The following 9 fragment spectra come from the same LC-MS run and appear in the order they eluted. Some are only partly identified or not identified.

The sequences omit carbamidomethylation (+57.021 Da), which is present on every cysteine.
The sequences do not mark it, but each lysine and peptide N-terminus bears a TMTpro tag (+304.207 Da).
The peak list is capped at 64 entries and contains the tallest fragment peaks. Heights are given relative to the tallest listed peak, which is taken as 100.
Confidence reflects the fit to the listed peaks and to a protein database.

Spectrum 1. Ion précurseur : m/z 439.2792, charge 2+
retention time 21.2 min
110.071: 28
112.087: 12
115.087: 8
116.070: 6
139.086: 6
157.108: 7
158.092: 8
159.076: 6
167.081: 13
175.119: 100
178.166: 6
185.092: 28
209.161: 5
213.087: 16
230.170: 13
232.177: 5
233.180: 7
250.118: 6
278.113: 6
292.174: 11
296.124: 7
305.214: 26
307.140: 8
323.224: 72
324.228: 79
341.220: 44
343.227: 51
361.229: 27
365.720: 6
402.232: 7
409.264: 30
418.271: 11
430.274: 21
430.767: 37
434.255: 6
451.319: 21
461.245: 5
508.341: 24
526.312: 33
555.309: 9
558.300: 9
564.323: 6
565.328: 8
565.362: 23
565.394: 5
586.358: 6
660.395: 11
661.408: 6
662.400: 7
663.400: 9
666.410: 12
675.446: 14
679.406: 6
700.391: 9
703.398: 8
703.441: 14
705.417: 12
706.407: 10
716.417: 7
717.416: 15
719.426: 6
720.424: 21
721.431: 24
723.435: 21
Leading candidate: none found
Observed mass: 876.544 Da

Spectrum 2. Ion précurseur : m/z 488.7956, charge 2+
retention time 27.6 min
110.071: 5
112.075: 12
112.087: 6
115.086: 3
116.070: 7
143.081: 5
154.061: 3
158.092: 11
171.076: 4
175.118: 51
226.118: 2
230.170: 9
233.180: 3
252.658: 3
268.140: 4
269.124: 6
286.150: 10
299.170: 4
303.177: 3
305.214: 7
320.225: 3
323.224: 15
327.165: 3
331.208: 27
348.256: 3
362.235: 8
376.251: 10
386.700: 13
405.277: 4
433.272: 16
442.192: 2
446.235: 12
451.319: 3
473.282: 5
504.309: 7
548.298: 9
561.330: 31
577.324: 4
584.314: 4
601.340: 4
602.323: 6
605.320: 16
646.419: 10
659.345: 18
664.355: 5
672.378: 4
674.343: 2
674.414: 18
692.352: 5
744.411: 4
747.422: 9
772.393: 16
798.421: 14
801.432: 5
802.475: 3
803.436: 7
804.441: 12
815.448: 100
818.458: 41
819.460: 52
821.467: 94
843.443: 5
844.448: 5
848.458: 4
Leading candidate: GAAGLQR
Chance of being right: 0.75
Could also be: something unlisted (confidence 0.25)
Observed mass: 975.577 Da
Fragment matches: 112.087 [immonium R-NH3], 158.092 [y1-NH3], 175.118 [y1], 286.150 [y2-NH3], 299.170 [int(GLQ)], 303.177 [y2], 305.214 [intact tag], 362.235 [b1], 405.277 [a2], 433.272 [b2], 473.282 [y4], 504.309 [b3], 561.330 [b4], 646.419 [a5], 674.414 [b5], 802.475 [b6]

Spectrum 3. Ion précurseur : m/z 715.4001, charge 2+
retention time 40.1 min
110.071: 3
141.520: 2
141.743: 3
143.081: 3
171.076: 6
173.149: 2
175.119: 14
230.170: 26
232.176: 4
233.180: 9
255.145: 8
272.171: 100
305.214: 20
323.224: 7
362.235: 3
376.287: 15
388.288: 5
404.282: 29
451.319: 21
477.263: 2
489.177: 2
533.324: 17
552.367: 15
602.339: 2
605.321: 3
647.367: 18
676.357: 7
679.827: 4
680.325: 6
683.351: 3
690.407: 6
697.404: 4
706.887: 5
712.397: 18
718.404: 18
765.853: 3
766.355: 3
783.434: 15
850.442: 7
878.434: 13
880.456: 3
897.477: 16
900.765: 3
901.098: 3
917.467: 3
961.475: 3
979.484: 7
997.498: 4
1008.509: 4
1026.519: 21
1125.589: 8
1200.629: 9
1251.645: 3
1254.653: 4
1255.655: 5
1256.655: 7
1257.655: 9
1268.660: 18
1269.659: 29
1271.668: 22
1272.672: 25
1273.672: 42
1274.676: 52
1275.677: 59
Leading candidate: VENACTK
Chance of being right: 0.99
Could also be: none in contention
Formula: C48[13C]14H106N12[15N]4O19S
Matched intensity: 34%
From protein: Vinculin (VCL, P18206)
Organism: Homo sapiens
Observed mass: 1428.786 Da
Fragment matches: 305.214 [intact tag], 376.287 [a1], 404.282 [b1], 451.319 [y1], 533.324 [b2], 552.367 [y2], 647.367 [b3], 690.407 [a4], 706.887 [precursor-NH3++], 712.397 [y3], 718.404 [b4], 783.434 [y4], 850.442 [a5], 878.434 [b5], 880.456 [y5-NH3], 897.477 [y5], 961.475 [b6-H2O], 979.484 [b6], 1008.509 [y6-H2O], 1026.519 [y6]

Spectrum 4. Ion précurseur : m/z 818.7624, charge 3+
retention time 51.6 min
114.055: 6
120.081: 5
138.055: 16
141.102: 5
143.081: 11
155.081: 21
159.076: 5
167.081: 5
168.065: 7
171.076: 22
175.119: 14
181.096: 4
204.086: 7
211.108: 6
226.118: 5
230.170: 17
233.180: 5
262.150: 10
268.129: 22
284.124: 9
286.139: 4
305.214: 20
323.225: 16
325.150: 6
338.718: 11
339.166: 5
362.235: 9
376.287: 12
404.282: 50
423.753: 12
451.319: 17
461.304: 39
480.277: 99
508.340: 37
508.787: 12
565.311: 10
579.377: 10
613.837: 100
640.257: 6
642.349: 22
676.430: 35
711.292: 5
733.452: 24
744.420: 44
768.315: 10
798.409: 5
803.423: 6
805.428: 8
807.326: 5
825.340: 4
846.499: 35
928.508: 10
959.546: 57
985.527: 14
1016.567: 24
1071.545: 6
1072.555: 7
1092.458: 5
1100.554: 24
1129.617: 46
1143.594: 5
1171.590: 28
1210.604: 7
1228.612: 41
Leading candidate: unknown
Observed mass: 2453.265 Da

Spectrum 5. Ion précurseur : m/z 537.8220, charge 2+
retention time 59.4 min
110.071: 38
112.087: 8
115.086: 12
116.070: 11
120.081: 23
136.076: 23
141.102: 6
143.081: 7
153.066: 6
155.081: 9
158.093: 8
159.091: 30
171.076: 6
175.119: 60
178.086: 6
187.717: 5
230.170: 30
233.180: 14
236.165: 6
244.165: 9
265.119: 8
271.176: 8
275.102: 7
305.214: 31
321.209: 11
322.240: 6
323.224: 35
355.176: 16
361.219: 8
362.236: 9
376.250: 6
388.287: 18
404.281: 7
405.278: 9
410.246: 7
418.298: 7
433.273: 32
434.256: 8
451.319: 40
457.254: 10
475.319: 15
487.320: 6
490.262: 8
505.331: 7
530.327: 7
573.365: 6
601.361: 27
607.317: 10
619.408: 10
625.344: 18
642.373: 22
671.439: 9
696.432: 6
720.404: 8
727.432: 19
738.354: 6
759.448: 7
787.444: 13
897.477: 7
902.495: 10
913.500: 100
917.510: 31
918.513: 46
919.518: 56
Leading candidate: GAPAWLR
Chance of being right: 0.80
Could also be: something unlisted (confidence 0.20)
Observed mass: 1073.629 Da
Fragment matches: 112.087 [immonium R-NH3], 158.093 [y1-NH3], 159.091 [immonium W], 175.119 [y1], 271.176 [y2-NH3], 305.214 [intact tag], 355.176 [int(PAW)], 362.236 [b1], 405.278 [a2], 433.273 [b2], 457.254 [y3-NH3], 530.327 [b3], 573.365 [a4], 601.361 [b4], 625.344 [y5-NH3], 642.373 [y5], 759.448 [a5], 787.444 [b5]

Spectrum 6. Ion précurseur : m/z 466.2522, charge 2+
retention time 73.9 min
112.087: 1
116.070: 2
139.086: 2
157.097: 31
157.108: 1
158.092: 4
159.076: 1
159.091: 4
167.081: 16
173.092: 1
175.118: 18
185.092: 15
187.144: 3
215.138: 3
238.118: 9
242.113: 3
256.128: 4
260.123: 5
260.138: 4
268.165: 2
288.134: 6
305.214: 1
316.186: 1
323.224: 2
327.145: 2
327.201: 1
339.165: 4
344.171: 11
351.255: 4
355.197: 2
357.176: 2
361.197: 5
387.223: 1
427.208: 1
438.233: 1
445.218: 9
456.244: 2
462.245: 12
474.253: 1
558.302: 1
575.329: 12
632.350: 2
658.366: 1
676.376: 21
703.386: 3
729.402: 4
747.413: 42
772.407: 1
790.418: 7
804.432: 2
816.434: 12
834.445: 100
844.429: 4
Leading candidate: unknown
Observed mass: 930.490 Da

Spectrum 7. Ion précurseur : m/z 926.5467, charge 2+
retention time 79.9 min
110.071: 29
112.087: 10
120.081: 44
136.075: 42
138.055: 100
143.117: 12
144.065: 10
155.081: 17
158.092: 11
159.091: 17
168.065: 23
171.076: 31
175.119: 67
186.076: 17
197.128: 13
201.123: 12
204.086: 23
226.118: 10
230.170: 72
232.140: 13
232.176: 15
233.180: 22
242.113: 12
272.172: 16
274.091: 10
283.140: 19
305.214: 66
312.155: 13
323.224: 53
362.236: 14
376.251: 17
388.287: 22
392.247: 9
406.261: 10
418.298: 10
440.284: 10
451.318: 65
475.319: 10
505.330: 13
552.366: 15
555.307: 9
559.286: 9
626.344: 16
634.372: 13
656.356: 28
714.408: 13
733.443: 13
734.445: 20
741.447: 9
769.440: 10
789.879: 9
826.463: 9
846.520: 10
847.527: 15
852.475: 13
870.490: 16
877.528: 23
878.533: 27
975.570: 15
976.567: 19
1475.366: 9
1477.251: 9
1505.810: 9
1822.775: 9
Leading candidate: TVEVLEPEVTK
Chance of being right: 0.90
Could also be: none in contention
Formula: C71[13C]14H144N14[15N]4O26
Matched intensity: 18%
Observed mass: 1851.079 Da
Fragment matches: 305.214 [intact tag], 406.261 [b1], 451.318 [y1], 505.330 [b2], 552.366 [y2], 634.372 [b3], 733.443 [b4], 846.520 [b5], 877.528 [y5], 975.570 [b6]

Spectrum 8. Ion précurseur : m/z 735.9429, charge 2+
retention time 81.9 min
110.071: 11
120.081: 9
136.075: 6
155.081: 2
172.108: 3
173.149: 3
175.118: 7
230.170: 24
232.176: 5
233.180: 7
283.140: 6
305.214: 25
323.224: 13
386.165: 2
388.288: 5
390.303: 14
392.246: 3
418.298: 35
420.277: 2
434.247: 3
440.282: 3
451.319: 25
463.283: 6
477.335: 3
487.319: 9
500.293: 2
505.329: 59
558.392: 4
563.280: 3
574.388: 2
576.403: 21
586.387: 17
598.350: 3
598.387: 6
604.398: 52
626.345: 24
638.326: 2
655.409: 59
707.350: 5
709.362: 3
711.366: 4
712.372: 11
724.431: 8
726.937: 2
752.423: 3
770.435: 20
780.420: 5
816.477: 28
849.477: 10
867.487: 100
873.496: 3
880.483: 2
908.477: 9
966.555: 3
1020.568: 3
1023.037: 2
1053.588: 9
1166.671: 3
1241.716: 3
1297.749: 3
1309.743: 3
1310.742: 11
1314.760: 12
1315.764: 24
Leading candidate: LSVPDGFK
Chance of being right: 0.99
Could also be: none in contention
Formula: C56[13C]14H113N11[15N]4O18
Matched intensity: 67%
From protein: Band 3 anion transport protein (SLC4A1, P02730)
Organism: Homo sapiens
Observed mass: 1469.871 Da
Fragment matches: 120.081 [immonium F], 305.214 [intact tag], 390.303 [a1], 418.298 [b1], 434.247 [y5++], 451.319 [y1], 477.335 [a2], 487.319 [b2-H2O], 505.329 [b2], 576.403 [a3], 586.387 [b3-H2O], 598.387 [y2], 604.398 [b3], 655.409 [y3], 726.937 [precursor-H2O++], 752.423 [y4-H2O], 770.435 [y4], 816.477 [b5], 849.477 [y5-H2O], 867.487 [y5], 873.496 [b6], 966.555 [y6], 1020.568 [b7], 1053.588 [y7]

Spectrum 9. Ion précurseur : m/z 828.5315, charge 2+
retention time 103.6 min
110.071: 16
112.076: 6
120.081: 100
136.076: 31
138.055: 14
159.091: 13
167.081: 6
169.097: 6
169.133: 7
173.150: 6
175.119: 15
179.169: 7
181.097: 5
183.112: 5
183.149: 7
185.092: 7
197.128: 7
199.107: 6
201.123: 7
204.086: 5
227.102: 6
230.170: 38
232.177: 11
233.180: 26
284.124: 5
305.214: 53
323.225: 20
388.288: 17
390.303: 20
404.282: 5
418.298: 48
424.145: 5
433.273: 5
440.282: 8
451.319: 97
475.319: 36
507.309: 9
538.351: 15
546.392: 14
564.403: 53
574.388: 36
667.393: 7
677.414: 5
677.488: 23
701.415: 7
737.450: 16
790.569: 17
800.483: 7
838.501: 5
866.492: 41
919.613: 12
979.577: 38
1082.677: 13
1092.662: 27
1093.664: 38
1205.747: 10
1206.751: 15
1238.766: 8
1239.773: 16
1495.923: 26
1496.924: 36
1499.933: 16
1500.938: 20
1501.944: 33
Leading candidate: LGVYELLLK
Chance of being right: 0.99
Could also be: none in contention
Formula: C67[13C]14H136N12[15N]4O19
Matched intensity: 48%
From protein: Inter-alpha-trypsin inhibitor heavy chain H4 (ITIH4, Q14624)
Organism: Homo sapiens
Observed mass: 1655.048 Da
Fragment matches: 136.076 [immonium Y], 305.214 [intact tag], 390.303 [a1], 418.298 [b1], 451.319 [y1], 475.319 [b2], 546.392 [a3], 564.403 [y2], 574.388 [b3], 677.488 [y3], 737.450 [b4], 790.569 [y4], 838.501 [a5], 866.492 [b5], 919.613 [y5], 979.577 [b6], 1082.677 [y6], 1092.662 [b7], 1205.747 [b8], 1238.766 [y8]

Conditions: The sample under study is from Homo sapiens. Enzyme used for proteolysis: trypsin. The spectra come from Orbitrap Exploris 480, and fragmentation was by HCD.